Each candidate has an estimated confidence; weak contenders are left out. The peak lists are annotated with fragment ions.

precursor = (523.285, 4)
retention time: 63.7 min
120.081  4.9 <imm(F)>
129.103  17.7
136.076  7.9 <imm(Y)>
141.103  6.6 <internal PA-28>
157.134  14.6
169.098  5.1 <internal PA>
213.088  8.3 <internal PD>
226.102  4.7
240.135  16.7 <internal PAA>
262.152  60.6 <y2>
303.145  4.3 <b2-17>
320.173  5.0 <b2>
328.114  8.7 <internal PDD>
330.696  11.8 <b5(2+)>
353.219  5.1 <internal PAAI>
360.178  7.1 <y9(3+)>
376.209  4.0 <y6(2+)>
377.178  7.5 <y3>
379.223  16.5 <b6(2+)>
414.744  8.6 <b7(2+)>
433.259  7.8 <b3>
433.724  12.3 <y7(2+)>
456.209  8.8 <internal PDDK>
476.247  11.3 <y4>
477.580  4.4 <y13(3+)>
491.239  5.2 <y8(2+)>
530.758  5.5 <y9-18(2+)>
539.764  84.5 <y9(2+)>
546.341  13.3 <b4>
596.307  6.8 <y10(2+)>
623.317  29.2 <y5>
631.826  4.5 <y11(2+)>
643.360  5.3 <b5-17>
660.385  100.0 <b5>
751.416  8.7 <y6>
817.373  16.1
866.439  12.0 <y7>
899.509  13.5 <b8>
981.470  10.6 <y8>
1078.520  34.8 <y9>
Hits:
1) YRILNPAAIPDDKFVDSR (99%)
Modifications: none
Molecular formula: C94H148N26O28
Calculated monoisotopic mass: 2089.0956 Da
Explained intensity: 91%
Bonds covered: 15 of 17
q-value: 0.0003
Taxon: Pogona vitticeps
Precursor neutral mass: 2089.111 Da

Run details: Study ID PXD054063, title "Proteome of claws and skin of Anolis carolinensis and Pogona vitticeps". Species listed for the study: Anolis carolinensis and Pogona vitticeps. Sample details: material: back skin. Protease: trypsin. Fragmentation by HCD; spectra measured on Orbitrap Exploris 480.